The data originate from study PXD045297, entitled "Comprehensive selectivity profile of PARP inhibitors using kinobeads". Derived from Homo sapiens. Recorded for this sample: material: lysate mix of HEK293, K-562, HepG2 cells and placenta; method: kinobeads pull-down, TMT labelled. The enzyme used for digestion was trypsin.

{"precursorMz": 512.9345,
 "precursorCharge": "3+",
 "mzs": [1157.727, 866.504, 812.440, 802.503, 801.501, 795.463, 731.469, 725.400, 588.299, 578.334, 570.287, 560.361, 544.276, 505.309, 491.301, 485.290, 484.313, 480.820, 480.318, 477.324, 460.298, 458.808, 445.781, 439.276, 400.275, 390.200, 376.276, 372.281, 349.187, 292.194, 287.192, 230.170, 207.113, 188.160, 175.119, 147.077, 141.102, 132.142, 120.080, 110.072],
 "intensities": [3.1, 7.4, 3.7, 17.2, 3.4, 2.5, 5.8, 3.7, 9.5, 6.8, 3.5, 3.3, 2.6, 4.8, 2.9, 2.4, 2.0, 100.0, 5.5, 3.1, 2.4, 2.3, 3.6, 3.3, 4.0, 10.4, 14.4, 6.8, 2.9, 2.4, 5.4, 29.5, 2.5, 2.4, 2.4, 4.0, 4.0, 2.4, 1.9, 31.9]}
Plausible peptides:
#1 [TMT6plex]-C[Carbamidomethyl]PTHSFSDK[TMT6plex]	confident, 99%
Chemical formula: C61[13C]8H107N15[15N]2O20S; Monoisotopic mass: 1535.7808 Da; Error: +0.6 ppm; Intensity explained: 36%; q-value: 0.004; Species: Homo sapiens; Neutral mass: 1535.782 Da; Stretches of unproven order: P2-T3
Matched peaks: 110.072: H immonium; 230.170: intact tag; 376.276: y1+; 390.200: b1+; 588.299: b3+; 578.334: y3+; 812.440: y5+; 725.400: y4+; 570.287: b3-H2O+; 491.301: y2+; 120.080: F immonium